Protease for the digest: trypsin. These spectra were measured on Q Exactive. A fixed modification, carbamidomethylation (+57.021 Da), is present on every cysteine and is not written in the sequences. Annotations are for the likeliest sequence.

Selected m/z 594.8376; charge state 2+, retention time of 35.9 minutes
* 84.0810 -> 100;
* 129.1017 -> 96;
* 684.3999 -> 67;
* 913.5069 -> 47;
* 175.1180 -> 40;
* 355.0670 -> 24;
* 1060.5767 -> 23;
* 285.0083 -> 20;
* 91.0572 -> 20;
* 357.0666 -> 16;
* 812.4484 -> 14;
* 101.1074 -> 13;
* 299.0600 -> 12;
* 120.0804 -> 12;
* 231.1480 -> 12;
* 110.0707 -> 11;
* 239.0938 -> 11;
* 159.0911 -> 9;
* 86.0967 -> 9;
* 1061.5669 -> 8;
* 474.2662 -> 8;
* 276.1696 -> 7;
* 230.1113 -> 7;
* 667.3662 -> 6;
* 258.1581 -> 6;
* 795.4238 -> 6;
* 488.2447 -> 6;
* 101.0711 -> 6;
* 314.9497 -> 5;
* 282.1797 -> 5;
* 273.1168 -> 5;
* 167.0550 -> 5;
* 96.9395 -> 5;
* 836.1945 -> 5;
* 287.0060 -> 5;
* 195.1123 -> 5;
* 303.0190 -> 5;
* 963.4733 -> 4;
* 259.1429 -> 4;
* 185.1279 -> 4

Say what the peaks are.
- y_1 +R, 175.1180
- y_4 +ALD, 474.2662
- y_6 +PL, 684.3999
- y_8 +TQ, 913.5069
- y_9 +F, 1060.5767
- b_2 +KF, 276.1696
- y_2-NH3, 273.1168
- y_6-NH3, 667.3662
- y_7-NH3, 795.4238
- b_2-H2O, 258.1581
- b_2-NH3, 259.1429
- b_4-NH3, 488.2447
- a_1, 101.1074
- int. LA, 185.1279
- int. TQ, 230.1113
- int. PLA, 282.1797
- immonium K-NH3, 84.0810
- immonium L/I, 86.0967
- immonium Q, 101.0711
- immonium F, 120.0804

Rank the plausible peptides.
KFTQPLALDR
Match confidence: confident, 99%

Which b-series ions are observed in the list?
b2.

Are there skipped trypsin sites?
Number missed: 1, directly after K1.

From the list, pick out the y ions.
y1, y4, y6, y8 and y9.

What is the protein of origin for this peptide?
EVE domain-containing protein (NITMOv2_4415, A0A0K2GIL6), residues 117 to 126.